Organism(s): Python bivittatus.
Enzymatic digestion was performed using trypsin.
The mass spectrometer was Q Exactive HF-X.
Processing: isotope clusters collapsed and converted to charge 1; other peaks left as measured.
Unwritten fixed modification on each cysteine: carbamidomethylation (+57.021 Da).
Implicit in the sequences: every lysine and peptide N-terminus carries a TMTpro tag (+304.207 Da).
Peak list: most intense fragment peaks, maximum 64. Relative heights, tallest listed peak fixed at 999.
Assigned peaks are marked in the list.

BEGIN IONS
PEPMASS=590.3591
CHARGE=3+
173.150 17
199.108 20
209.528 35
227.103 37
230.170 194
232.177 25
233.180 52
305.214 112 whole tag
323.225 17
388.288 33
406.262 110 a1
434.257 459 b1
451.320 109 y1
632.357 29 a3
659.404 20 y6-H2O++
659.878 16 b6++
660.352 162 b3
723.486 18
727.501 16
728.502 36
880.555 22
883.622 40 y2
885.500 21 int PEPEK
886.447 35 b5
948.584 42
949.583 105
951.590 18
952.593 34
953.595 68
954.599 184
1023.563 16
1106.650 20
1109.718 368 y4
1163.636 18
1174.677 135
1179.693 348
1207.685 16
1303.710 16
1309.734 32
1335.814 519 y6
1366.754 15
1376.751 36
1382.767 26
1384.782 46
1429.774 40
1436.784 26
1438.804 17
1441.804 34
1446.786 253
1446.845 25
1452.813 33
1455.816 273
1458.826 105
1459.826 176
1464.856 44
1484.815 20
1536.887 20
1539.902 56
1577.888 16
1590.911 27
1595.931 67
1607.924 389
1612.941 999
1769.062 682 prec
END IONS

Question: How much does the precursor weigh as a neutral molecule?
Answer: 1768.055 Da, obtained as 3 × (m/z − 1.00728).

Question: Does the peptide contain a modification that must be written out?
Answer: Modifications to report: none.

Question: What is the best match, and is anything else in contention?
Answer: EPEPEKK 0.90